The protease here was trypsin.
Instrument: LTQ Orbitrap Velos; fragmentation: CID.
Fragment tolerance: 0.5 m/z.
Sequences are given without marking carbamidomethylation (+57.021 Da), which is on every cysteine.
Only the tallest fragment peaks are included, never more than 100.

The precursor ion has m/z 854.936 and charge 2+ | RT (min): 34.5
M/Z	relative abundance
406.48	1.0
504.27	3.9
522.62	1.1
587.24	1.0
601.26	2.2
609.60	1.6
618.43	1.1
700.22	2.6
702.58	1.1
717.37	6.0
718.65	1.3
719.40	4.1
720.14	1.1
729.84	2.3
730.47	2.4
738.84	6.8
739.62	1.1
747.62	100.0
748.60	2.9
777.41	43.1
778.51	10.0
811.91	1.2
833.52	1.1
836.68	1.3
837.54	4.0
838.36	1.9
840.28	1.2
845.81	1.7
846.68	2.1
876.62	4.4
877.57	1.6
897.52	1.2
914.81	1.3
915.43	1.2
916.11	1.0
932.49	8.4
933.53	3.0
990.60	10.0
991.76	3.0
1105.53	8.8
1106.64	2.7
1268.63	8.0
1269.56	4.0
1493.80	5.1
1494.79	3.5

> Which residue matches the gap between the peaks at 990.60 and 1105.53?
gap=114.93; residue=aspartate (D); residue mass=115.03

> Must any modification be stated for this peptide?
No.

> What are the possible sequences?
{"SKPQYDNVPASSFLR": "almost certain"}

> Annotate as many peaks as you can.
504.27: y4-H2O, 719.40: b6, 747.62: y13++, 777.41: y7, 778.51: y7 iso1, 876.62: y8, 877.57: y8 iso1, 932.49: b8, 933.53: b8 iso1, 990.60: y9, 991.76: y9 iso1, 1105.53: y10, 1106.64: y10 iso1, 1268.63: y11, 1269.56: y11 iso1, 1493.80: y13, 1494.79: y13 iso1